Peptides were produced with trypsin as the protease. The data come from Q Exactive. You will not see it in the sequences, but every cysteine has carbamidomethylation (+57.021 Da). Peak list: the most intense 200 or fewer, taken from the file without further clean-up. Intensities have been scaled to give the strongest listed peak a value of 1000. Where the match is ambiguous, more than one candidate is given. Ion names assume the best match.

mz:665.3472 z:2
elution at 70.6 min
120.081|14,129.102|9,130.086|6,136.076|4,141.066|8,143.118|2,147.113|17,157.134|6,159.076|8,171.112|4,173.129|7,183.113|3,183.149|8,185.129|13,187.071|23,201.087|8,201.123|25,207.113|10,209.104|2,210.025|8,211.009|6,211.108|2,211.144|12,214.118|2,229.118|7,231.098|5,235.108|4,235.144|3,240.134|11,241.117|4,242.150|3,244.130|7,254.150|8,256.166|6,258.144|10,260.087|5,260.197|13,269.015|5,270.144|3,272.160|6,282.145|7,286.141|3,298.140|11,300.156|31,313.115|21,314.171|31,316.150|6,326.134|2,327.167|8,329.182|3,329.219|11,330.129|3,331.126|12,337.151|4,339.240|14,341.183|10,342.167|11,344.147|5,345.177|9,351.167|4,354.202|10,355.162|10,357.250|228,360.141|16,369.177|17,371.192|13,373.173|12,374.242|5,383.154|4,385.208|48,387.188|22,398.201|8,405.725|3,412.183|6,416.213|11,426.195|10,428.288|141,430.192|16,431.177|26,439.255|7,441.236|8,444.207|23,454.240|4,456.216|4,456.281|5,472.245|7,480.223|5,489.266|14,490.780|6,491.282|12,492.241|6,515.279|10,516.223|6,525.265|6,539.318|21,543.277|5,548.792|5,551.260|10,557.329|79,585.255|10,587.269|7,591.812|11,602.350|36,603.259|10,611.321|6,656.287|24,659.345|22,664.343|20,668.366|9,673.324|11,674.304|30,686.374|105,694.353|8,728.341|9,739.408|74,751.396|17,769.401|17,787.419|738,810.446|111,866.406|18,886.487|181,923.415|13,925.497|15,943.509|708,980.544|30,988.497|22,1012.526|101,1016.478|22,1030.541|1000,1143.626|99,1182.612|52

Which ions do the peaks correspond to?
129.102 y1-H2O+; 130.086 y1-NH3+; 147.113 y1+; 159.076 a2+; 173.129 LS-CO internal; 183.113 LS-H2O internal; 183.149 PL-CO internal; 187.071 b2+; 201.087 EA internal; 201.123 LS internal; 211.144 PL internal; 229.118 DL internal; 231.098 TE internal; 240.134 LSG-H2O internal; 244.130 SGV internal; 258.144 LSG internal; 260.197 y2+; 272.160 a3+; 282.145 b3-H2O+; 298.140 EAP internal; 300.156 b3+; 316.150 DLS internal; 330.129 EEA internal; 339.240 y3-H2O+; 345.177 SGVT internal; 357.250 y3+; 360.141 TEE internal; 369.177 b4-H2O+; 373.173 DLSG internal; 385.208 y7-H2O++; 387.188 b4+; 416.213 a5+; 426.195 b5-H2O+; 428.288 y4+; 431.177 TEEA internal; 444.207 b5+; 515.279 a6+; 525.265 b6-H2O+; 539.318 y5-H2O+; 543.277 b6+; 557.329 y5+; 668.366 y6-H2O+; 686.374 y6+; 787.419 y7+; 886.487 y8+; 925.497 y9-H2O+; 943.509 y9+; 1012.526 y10-H2O+; 1030.541 y10+; 1143.626 y11+

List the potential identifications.
ADLSGVTEEAPLK (99%)

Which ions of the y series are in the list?
y1, y2, y3, y4, y5, y6, y7, y8, y9, y10 and y11.

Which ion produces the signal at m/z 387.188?
For m/z 387.188, the assignment is b4+: the first 4 residues (ADLS), charge 1+.

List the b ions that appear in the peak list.
b2, b3, b4, b5 and b6.

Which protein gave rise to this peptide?
Alpha-1-antitrypsin (SERPINA1, P01009), residues 340 to 352.